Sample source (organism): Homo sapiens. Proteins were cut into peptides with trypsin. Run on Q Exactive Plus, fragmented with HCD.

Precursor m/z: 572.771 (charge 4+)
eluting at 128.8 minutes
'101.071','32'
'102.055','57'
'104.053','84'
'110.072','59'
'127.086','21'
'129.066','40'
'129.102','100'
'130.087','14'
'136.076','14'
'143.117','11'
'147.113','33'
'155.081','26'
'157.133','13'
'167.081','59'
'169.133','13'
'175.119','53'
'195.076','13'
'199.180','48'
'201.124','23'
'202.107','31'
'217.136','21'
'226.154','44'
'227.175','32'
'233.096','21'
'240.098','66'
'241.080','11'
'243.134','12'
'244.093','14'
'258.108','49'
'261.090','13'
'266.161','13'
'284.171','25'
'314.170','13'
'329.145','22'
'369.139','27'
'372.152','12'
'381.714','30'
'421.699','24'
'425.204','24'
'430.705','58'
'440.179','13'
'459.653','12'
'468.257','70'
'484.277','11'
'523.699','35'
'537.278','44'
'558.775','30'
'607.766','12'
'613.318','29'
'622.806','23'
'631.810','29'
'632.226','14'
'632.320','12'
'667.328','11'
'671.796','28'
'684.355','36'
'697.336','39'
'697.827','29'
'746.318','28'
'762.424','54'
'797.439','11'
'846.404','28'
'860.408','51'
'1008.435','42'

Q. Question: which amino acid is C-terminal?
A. Lysine (K).

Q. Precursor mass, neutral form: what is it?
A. 2287.055 Da; that is (m/z − 1.00728) times 4.

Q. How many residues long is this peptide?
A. Residue count: 19.

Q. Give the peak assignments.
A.
y1+: 147.113
y2+: 284.171
y4+: 468.257
y7+: 860.408
y7++: 430.705
y12++: 746.318
b2+: 227.175
b4+: 484.277
b5+: 613.318
b6+: 684.355
b7+: 797.439
y1-H2O+: 129.102
y1-NH3+: 130.087
y2-H2O+: 266.161
y5-H3PO4+: 537.278
y7-H3PO4+: 762.424
y7-H3PO4++: 381.714
y7-H2O++: 421.699
y10-NH3++: 607.766
y11-H3PO4++: 631.810
y11-H2O++: 671.796
y12-H3PO4++: 697.336
b6-NH3+: 667.328
a2+: 199.180
internal PK: 226.154
internal ME-CO: 233.096
internal EQ-H2O: 240.098
internal LE: 243.134
internal QD: 244.093
internal EQ: 258.108
internal ME: 261.090
internal EAL: 314.170
internal QEA: 329.145
internal QQD: 372.152
immonium Q: 101.071
immonium E: 102.055
immonium M: 104.053
immonium H: 110.072

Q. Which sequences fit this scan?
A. {"LLEQEALMEQQDPKS(+79.97)PSHK": "98%"}